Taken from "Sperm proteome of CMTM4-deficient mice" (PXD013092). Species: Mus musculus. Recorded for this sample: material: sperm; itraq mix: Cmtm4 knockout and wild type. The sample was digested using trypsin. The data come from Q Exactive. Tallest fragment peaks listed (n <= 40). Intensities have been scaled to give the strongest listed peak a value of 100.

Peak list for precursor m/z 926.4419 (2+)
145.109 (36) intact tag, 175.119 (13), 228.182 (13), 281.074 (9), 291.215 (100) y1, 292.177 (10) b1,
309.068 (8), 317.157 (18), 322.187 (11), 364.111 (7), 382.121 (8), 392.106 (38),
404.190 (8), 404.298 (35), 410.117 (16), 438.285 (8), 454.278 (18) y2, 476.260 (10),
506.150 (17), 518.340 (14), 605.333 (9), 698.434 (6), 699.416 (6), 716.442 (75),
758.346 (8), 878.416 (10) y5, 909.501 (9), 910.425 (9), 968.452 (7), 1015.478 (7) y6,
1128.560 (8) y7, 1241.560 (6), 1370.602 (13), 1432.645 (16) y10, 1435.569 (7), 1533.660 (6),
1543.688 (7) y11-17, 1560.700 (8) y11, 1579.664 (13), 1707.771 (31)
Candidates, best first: {"[+144.1021]-FQGSC[+57.0215]LHSWEYK[+144.1021] with a sodium ion in place of a proton (+21.982 Da) (unlocalised)": 0.90}
Taxon: Mus musculus